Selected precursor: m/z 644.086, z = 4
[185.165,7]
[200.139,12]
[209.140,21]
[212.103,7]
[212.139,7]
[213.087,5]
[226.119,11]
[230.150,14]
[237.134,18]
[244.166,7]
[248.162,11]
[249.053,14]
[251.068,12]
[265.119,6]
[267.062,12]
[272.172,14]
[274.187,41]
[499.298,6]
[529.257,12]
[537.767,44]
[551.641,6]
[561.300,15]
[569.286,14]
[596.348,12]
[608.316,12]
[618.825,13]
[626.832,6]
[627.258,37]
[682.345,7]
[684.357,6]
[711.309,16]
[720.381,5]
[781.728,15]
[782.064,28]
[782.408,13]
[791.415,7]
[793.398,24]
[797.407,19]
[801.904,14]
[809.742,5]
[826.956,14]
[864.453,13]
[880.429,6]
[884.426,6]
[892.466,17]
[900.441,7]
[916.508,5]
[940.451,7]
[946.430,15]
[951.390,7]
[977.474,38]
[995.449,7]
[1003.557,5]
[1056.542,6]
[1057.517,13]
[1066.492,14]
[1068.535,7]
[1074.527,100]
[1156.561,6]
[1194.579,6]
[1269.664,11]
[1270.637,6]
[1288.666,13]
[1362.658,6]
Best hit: TKGQPREPQVYTLPPSREEMTK via the M+1 peak [90%]
Modified residues: none
Monoisotopic mass: 2571.3115 Da
Share of listed intensity explained: 41%
Cleavages seen: 8 of 21
Peak identities: y9 1074.527, y9²⁺ 537.767, y8 977.474, y20³⁺ M+1 782.064, y6 793.398, y20³⁺ 781.728, b10²⁺ 561.300, b2 230.150, y11 1288.666, y9-NH3 1057.517, int. PREPQ 608.316, y9-NH3²⁺ 529.257, y2 248.162, b2-H2O 212.139, b12-H2O²⁺ 684.357, y7 880.429, y11-H2O 1270.637

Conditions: The sample derives from Homo sapiens. Cleaved with trypsin. Fragmentation = HCD.